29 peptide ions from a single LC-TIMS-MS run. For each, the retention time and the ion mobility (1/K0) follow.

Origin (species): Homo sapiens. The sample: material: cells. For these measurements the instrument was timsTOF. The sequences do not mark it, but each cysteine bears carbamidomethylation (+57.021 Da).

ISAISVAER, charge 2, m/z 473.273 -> 1/K0 0.822, RT 25.6 min
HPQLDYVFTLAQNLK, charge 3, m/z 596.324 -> 1/K0 0.892, RT 72.5 min
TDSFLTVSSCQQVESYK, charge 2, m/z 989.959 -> 1/K0 1.159, RT 46.6 min
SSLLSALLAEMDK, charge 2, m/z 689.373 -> 1/K0 0.975, RT 87.7 min
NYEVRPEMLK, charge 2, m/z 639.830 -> 1/K0 0.947, RT 27.9 min
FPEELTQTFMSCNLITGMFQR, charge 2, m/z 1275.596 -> 1/K0 1.310, RT 88.8 min
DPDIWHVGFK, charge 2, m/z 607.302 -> 1/K0 0.918, RT 53.8 min
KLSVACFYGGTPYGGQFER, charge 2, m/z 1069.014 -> 1/K0 1.227, RT 52.3 min
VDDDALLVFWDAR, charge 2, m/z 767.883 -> 1/K0 1.025, RT 83.2 min
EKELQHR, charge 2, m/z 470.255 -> 1/K0 0.805, RT 0.6 min
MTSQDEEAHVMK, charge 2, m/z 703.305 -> 1/K0 1.009, RT 10.1 min
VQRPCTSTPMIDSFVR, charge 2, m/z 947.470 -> 1/K0 1.159, RT 45.8 min
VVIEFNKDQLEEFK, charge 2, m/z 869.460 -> 1/K0 1.142, RT 54.4 min
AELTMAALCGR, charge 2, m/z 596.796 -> 1/K0 0.915, RT 43.5 min
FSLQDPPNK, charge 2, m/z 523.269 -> 1/K0 0.874, RT 26.3 min
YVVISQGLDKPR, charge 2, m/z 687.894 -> 1/K0 1.073, RT 28.1 min
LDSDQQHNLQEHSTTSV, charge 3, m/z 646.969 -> 1/K0 0.846, RT 14.9 min
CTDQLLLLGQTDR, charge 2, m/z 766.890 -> 1/K0 1.031, RT 54.1 min
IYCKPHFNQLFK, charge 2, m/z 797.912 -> 1/K0 1.091, RT 33.3 min
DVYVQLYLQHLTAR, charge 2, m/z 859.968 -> 1/K0 1.165, RT 68.3 min
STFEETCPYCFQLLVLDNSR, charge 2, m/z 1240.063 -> 1/K0 1.304, RT 79.9 min
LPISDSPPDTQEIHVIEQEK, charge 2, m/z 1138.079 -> 1/K0 1.262, RT 48.1 min
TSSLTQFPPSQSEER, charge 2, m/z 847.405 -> 1/K0 1.073, RT 31.7 min
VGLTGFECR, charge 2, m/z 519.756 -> 1/K0 0.855, RT 34.9 min
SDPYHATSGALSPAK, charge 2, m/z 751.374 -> 1/K0 1.033, RT 18.3 min
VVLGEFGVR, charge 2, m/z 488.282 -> 1/K0 0.838, RT 46.9 min
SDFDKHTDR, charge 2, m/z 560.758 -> 1/K0 0.885, RT 6.5 min
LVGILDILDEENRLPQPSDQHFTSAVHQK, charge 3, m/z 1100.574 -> 1/K0 1.165, RT 71.3 min
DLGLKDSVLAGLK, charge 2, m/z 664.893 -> 1/K0 1.005, RT 56.9 min